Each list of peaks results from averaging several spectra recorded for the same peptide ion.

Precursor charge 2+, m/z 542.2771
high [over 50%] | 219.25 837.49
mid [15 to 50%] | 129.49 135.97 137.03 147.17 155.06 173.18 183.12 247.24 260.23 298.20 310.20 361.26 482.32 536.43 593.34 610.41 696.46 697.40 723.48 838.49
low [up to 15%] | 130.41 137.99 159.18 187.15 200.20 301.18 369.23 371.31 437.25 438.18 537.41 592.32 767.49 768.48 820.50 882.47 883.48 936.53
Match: FVNIQGDYK
Est. probability: 99%
Could also be: none found
Modified residues: none
Calculated mass: 1082.5397 Da
Intensity explained: 52%
Bonds covered: 7 of 8
Order not fixed by the main ion series: G6-D7
Peak annotations: [(147.17, "y1 +K"), (310.20, "y2 +Y"), (482.32, "y4 +GD"), (610.41, "y5 +Q"), (723.48, "y6 +I"), (837.49, "y7 +N"), (936.53, "y8 +V"), (247.24, "b2 +FV"), (361.26, "b3 +N"), (592.32, "y5-H2O"), (593.34, "y5-NH3"), (820.50, "y7-NH3"), (219.25, "a2"), (838.49, "y7 M+1")]

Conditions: This sample is of Zea mays origin. Fragmentation by HCD. Low-resolution MS/MS; allow 0.5 m/z on fragment masses.